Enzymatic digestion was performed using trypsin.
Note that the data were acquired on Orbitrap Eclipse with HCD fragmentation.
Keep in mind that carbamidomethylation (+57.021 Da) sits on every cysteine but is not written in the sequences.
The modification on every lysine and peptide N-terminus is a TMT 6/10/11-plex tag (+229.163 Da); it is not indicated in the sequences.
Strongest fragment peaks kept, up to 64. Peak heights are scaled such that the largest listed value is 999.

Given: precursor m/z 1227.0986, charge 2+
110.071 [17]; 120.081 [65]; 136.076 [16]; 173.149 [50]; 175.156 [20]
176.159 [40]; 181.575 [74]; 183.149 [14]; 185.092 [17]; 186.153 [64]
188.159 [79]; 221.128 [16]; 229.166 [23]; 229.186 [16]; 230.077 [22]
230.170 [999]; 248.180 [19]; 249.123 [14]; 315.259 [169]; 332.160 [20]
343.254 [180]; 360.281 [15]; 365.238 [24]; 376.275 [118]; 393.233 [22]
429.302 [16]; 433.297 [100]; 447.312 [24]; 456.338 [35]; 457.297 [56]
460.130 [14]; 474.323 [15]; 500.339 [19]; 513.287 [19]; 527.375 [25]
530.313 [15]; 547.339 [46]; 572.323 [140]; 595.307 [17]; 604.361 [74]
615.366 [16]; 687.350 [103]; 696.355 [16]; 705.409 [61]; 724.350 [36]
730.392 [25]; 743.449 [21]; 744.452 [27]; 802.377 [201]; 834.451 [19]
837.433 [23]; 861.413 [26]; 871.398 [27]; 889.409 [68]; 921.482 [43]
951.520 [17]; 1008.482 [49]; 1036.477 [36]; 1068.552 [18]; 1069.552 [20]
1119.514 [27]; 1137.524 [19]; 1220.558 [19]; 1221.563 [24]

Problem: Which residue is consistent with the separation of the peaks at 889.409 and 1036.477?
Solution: The spacing of 147.068 matches phenylalanine (F), whose residue mass is 147.068.

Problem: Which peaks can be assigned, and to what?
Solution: 376.275 (y1 +K) | 433.297 (y2 +G) | 547.339 (y3 +N) | 604.361 (y4 +G) | 705.409 (y5 +T) | 834.451 (y6 +E) | 921.482 (y7 +S) | 1068.552 (y8 +F) | 343.254 (b1 +I) | 457.297 (b2 +N) | 572.323 (b3 +D) | 687.350 (b4 +D) | 802.377 (b5 +D) | 889.409 (b6 +S) | 1036.477 (b7 +F) | 1137.524 (b8 +T) | 530.313 (y3-NH3) | 871.398 (b6-H2O) | 1119.514 (b8-H2O) | 1220.558 (b9-H2O) | 315.259 (a1) | 429.302 (a2) | 861.413 (a6) | 1008.482 (a7) | 221.128 (int(FT-CO)) | 230.077 (int(ND)) | 249.123 (int(FT)) | 460.130 (int(NDDD)) | 120.081 (imm(F)) | 230.170 (cleaved tag) | 1069.552 (y8 isotope) | 1221.563 (b9-H2O isotope)

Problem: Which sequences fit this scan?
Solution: INDDDSFTTFFSETGNGK (firm)

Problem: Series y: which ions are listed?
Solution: y1, y2, y3, y4, y5, y6, y7 and y8.